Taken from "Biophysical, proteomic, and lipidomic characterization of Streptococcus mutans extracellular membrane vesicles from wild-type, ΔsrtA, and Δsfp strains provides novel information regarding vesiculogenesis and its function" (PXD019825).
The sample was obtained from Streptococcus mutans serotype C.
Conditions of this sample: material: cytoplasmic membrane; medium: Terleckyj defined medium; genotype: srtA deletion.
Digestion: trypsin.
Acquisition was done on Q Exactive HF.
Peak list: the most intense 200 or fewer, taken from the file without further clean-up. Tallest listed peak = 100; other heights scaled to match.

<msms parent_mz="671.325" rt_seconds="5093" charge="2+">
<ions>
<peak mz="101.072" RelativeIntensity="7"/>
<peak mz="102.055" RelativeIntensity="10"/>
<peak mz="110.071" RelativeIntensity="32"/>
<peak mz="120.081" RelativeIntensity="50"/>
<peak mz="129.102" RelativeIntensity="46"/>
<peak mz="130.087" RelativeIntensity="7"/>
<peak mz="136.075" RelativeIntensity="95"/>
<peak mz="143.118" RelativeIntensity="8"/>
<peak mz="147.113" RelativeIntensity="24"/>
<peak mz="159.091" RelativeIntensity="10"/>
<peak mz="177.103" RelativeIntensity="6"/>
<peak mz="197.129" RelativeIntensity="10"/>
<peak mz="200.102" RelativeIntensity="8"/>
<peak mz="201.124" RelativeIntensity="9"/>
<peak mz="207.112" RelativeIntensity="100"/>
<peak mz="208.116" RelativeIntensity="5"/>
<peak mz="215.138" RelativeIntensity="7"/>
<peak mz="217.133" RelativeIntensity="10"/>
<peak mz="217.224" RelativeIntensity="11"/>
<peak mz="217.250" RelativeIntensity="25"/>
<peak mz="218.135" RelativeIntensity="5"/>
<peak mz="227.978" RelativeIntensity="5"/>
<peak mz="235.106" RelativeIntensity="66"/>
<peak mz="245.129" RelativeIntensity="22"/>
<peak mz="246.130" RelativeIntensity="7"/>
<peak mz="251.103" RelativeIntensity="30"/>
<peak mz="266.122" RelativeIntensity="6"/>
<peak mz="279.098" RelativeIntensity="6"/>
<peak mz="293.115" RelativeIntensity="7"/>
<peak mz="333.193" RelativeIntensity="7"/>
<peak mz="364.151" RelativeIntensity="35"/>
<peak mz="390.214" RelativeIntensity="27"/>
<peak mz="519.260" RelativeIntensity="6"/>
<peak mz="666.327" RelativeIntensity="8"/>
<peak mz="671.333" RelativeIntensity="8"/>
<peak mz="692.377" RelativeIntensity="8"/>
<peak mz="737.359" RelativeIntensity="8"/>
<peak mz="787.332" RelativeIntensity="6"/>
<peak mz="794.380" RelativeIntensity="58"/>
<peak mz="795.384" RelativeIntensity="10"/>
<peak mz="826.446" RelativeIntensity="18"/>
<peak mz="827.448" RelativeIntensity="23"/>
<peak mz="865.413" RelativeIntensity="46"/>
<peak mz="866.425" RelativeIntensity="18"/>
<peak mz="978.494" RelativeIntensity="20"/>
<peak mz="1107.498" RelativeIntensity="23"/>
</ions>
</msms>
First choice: AYELAGAFEGWK, probability 99%
Intensity explained: 68%
Source protein: Rhodanese-like domain-containing protein (IGS65_008800, A0AAX1K1X8)
Protein's organism: Streptococcus mutans
Precursor neutral mass: 1340.635 Da
Order not fixed by the main ion series: A1-Y2
Marked peaks: y1 +K 147.113, y2 +W 333.193, y3 +G 390.214, y4 +E 519.260, y5 +F 666.327, y6 +A 737.359, y7 +G 794.380, y8 +A 865.413, y9 +L 978.494, b2 +AY 235.106, b3 +E 364.151, y1-18 129.102, y1-17 130.087, a2 207.112, internal AGA 200.102, internal YE 293.115, E immonium 102.055, F immonium 120.081, Y immonium 136.075, W immonium 159.091, a2 isotope 208.116, y7 isotope 795.384